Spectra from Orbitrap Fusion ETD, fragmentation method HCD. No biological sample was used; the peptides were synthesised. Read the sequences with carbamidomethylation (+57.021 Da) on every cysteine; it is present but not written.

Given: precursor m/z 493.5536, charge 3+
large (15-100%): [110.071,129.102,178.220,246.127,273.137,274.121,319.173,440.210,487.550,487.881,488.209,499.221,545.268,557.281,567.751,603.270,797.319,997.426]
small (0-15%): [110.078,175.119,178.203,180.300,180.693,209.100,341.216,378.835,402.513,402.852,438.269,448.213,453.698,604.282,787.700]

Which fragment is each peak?
175.119 y1 +R, 319.173 y3 +GS, 448.213 y4 +E, 545.268 y5 +P, 273.137 y5²⁺, 997.426 y9, 499.221 y9²⁺, 567.751 y10²⁺ +H, 378.835 y10³⁺, 603.270 y11²⁺ +A, 402.513 y11³⁺, 440.210 y12³⁺ +L, 274.121 b2 +CL, 797.319 b7, 246.127 a2, 487.550 prec-H2O³⁺, 487.881 prec-NH3³⁺, 209.100 int(AH), 110.071 H immonium, 402.852 y11³⁺ isotope, 488.209 prec-NH3³⁺ isotope

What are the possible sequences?
CLAHGEEHPEGSR (secure)